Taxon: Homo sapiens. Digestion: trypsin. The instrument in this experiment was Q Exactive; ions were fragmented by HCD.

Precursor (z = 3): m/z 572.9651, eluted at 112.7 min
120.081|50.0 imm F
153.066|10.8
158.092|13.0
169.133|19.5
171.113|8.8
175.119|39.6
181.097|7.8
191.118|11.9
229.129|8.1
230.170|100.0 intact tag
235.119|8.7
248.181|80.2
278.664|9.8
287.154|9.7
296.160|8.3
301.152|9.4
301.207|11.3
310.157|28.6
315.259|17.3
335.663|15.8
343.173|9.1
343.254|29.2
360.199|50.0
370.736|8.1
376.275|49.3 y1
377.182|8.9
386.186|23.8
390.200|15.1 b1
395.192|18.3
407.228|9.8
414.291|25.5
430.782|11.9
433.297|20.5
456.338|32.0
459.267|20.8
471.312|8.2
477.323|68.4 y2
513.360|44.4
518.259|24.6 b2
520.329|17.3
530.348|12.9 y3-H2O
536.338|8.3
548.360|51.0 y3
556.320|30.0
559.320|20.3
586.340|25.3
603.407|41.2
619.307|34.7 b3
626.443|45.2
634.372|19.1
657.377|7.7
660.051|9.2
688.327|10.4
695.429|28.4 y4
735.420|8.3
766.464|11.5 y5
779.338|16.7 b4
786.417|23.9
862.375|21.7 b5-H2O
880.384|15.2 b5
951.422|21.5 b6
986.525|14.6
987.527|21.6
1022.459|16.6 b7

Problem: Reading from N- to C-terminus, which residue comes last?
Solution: The residue is lysine (K).

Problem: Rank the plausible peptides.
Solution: [TMT6plex]-C[Carbamidomethyl]QTC[Carbamidomethyl]TAAFATK[TMT6plex]
Chance of being right: 99%
Next best: none found
Likely also present: [TMT6plex]-IIFHSGPTNSGK[TMT6plex] (3+, m/z 572.67): y2 433.297, b2 456.338, y3 520.329, b3 603.407, y4 634.372, y5 735.420